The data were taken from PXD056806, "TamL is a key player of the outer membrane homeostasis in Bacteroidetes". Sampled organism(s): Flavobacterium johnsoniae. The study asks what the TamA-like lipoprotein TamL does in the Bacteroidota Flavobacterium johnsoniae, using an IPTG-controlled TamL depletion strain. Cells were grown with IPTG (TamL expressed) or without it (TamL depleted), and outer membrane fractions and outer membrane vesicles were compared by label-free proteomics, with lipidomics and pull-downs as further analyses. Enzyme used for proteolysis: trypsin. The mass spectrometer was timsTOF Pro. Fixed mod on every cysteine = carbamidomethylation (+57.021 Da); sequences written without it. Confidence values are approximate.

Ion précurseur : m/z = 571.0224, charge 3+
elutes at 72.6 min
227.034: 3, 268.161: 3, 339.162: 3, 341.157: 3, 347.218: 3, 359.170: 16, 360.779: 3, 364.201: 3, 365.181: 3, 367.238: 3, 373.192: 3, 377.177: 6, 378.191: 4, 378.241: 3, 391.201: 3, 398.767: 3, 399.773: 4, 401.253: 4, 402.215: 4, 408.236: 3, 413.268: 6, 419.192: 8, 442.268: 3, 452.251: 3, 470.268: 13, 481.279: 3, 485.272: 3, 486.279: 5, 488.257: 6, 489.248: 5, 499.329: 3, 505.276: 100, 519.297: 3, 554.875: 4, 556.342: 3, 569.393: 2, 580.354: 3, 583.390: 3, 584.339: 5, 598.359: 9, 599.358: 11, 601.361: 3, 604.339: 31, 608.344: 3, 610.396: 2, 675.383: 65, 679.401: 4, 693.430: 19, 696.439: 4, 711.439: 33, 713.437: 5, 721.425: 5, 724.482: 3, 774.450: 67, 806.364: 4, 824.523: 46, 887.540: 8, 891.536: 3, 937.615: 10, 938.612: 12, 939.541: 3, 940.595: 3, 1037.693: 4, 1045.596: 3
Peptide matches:
- LLKPTGTLIVAVPNFK (prob. 90%)
Mods: none
Chemical formula: C82H139N19O20
Calculated monoisotopic mass: 1710.0444 Da
Error: +0.6 ppm
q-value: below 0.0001
Neutral mass: 1710.045 Da
Order taken from the database: L1-G6, P13-K16
Peak annotations: 505.276 = y4; 774.450 = y7; 675.383 = y6; 824.523 = b8; 711.439 = b7; 604.339 = y5; 693.430 = b7-H2O; 359.170 = int PNF; 938.612 = b9 isotope; 937.615 = b9; 887.540 = y8; 347.218 = b7-H2O++; 391.201 = y3-NH3; 610.396 = b6